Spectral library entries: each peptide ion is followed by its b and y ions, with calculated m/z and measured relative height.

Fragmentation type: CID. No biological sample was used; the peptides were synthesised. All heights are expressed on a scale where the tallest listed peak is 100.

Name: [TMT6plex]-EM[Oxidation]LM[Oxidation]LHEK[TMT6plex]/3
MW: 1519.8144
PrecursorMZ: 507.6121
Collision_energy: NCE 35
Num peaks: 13
321.692 84 y3++
359.213 8 b1
376.276 100 y1
378.234 22 y4++
451.752 10 y5++
508.759 5 b6++
573.280 32 b7++
581.812 11 y7++
619.332 33 b3
642.377 57 y3
755.461 14 y4
766.368 22 b4
879.452 27 b5

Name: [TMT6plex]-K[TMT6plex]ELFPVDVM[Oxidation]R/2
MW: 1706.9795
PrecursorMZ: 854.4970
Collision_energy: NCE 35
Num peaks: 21
322.154 1 y2
421.223 27 y3
536.250 1 y4
537.342 1 b5++
586.876 3 b6++
587.428 15 b1
635.318 2 y5
644.389 17 b7++
693.924 6 b8++
716.471 19 b2
732.371 10 y6
767.441 5 b9++
829.555 14 b3
879.439 5 y7
976.623 33 b4
992.523 7 y8
1121.566 5 y9
1172.744 6 b6
1287.771 100 b7
1386.840 4 b8
1533.875 5 b9

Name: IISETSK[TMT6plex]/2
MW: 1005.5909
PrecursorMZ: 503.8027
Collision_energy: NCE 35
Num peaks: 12
227.175 26 b2
314.207 7 b3
376.276 35 y1
390.719 16 y5++
443.250 10 b4
447.261 6 y6++
463.308 48 y2
544.298 13 b5
564.355 47 y3
631.330 5 b6
693.398 12 y4
780.430 100 y5

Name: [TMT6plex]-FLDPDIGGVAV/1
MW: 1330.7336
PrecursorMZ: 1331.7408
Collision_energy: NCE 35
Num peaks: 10
377.239 2 b1
490.323 6 b2
605.350 100 b3
727.398 9 y8
817.429 51 b5
930.513 22 b6
987.535 10 b7
1044.556 14 b8
1143.625 51 b9
1214.662 37 b10

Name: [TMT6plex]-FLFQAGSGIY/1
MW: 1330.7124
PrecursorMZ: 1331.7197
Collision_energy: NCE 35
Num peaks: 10
377.239 3 b1
490.323 11 b2
637.391 15 b3
765.450 37 b4
836.487 33 b5
893.508 18 b6
955.488 1 y9
980.540 27 b7
1037.562 41 b8
1150.646 100 b9

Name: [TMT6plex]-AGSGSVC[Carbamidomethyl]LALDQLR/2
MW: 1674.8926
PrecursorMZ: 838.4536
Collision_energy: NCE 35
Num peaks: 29
288.203 1 y2
301.207 8 b1
358.229 7 b2
414.751 1 y7++
416.262 72 y3
445.261 8 b3
494.766 2 y8++
502.282 5 b4
531.289 11 y4
544.300 1 y9++
589.314 16 b5
644.373 11 y5
659.843 4 y12++
688.383 21 b6
715.410 17 y6
828.494 23 y7
848.413 19 b7
961.497 24 b8
988.524 19 y8
1032.535 32 b9
1087.593 11 y9
1145.619 18 b10
1174.625 7 y10
1231.646 12 y11
1260.646 100 b11
1318.678 10 y12
1375.700 23 y13
1388.704 10 b12
1501.788 21 b13

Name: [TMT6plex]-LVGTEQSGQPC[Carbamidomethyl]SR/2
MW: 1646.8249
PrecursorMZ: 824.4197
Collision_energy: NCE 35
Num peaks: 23
262.151 3 y2
343.254 60 b1
422.182 2 y3
442.323 43 b2
460.206 1 y8++
499.344 16 b3
519.234 64 y4
600.392 16 b4
647.293 6 y5
704.314 21 y6
729.434 48 b5
791.346 29 y7
857.493 25 b6
919.405 47 y8
944.525 17 b7
1001.547 14 b8
1048.448 19 y9
1129.605 99 b9
1149.495 18 y10
1206.517 100 y11
1305.585 85 y12
1386.688 4 b11
1473.720 9 b12

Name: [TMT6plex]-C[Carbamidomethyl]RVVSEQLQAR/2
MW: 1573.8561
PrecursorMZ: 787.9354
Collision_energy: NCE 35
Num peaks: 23
246.156 5 y2
374.215 5 y3
390.201 8 b1
480.760 8 b6++
487.299 11 y4
544.790 18 b7++
546.302 29 b2
593.339 13 y10++
601.332 18 b8++
615.357 100 y5
645.370 8 b3
665.361 87 b9++
700.880 68 b10++
744.439 47 b4
831.471 29 b5
930.500 26 y8
960.513 82 b6
1029.569 55 y9
1088.572 16 b7
1185.670 8 y10
1201.656 18 b8
1329.715 21 b9
1400.752 55 b10

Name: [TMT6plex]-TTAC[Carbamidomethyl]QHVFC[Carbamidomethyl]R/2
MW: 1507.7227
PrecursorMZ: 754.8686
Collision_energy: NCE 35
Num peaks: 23
331.218 26 b1
335.150 10 y2
359.676 3 y5++
432.266 20 b2
464.729 99 b6++
482.218 40 y3
503.303 20 b3
514.263 53 b7++
581.286 24 y4
587.797 27 b8++
589.763 7 y9++
663.333 31 b4
667.813 13 b9++
718.345 100 y5
791.392 52 b5
846.404 12 y6
928.451 35 b6
1006.435 16 y7
1027.519 30 b7
1077.472 15 y8
1174.588 10 b8
1178.519 31 y9
1334.618 11 b9

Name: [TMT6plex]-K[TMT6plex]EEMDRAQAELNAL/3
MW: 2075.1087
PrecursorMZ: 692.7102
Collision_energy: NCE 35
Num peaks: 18
358.739 6 b2++
423.260 8 b3++
488.781 3 b4++
546.294 31 b5++
587.428 36 b1
616.309 17 y11++
624.345 6 b6++
659.863 3 b7++
680.830 11 y12++
723.892 17 b8++
745.351 6 y13++
759.411 14 b9++
823.932 61 b10++
880.474 56 b11++
937.496 100 b12++
973.014 44 b13++
985.543 8 y9
1091.581 3 b5

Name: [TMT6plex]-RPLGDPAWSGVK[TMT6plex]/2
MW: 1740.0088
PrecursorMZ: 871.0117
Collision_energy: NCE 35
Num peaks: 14
376.276 6 y1
386.271 5 b1
475.344 1 y2
532.366 3 y3
619.398 4 y4
629.853 4 y10++
653.430 1 b4
768.457 100 b5
805.477 4 y5
936.546 1 b7
973.567 95 y7
1122.626 1 b8
1355.752 6 y11
1365.748 2 b11

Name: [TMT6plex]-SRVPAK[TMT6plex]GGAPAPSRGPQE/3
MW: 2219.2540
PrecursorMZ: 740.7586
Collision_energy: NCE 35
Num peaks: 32
317.202 4 b1
373.172 7 y3
385.693 2 y7++
430.193 7 y4
473.303 16 b2
549.363 24 b6++
572.372 9 b3
577.874 18 b7++
586.294 7 y5
606.385 51 b8++
641.903 64 b9++
669.424 4 b4
673.326 7 y6
690.430 18 b10++
725.948 44 b11++
770.379 33 y7
774.475 4 b12++
776.426 4 y14++
817.991 18 b13++
824.952 60 y15++
841.416 7 y8
874.486 62 y16++
896.041 20 b14++
924.552 4 b15++
938.469 100 y9
952.537 7 y17++
973.078 2 b16++
1009.506 13 y10
1037.108 4 b17++
1066.528 9 y11
1123.549 16 y12
1282.800 7 b9